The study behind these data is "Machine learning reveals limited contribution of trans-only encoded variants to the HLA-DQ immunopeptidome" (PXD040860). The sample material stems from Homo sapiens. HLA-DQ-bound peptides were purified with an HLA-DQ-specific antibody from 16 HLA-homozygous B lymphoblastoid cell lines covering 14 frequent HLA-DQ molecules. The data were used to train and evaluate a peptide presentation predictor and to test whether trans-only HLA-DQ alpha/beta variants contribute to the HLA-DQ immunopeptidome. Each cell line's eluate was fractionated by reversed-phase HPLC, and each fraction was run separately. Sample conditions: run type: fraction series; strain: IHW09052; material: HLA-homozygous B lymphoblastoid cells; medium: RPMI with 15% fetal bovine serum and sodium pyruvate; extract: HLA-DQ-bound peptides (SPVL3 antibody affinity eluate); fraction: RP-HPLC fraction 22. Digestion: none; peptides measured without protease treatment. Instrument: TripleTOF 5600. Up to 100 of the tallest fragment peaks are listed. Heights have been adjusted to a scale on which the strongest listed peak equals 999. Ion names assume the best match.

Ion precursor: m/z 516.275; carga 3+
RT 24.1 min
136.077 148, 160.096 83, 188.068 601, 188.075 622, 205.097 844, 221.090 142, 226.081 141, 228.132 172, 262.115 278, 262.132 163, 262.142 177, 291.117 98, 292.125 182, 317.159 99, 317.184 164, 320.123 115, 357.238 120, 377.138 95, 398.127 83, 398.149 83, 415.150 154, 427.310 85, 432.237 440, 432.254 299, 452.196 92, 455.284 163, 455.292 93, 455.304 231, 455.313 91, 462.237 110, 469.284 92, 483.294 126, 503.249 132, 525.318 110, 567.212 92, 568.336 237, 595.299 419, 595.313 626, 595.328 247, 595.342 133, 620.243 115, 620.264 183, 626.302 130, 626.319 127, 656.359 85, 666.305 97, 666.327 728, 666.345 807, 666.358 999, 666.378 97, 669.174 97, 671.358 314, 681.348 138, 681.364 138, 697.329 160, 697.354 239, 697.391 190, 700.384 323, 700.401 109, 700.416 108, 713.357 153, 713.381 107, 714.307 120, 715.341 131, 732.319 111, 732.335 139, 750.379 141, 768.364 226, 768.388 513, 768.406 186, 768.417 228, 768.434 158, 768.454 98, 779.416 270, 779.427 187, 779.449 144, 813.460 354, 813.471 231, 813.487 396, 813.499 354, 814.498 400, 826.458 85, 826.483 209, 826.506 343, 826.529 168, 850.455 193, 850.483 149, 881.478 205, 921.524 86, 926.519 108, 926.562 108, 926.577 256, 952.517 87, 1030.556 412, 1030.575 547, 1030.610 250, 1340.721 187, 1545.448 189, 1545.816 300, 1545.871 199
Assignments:
| m/z | ion |
|---|---|
| 262.142 | y_2 +DK |
| 432.237 | y_4 +GL |
| 595.313 | y_5 +Y |
| 666.345 | y_6 +A |
| 779.427 | y_7 +I |
| 850.455 | y_8 +A |
| 228.132 | b_2 +IN |
| 626.319 | b_6 |
| 697.354 | b_7 +A |
| 768.388 | b_8 +A |
| 881.478 | b_9 +I |
| 952.517 | b_10 +A |
| 750.379 | b_8-18 |
| 136.077 | immonium Y |
ID: INEPTAAAIAYGLDK, 0.95
Formula: C69H111N17O23
Backbone bonds with an ion: 8 of 14
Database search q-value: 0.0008
Measured neutral mass: 1545.803 Da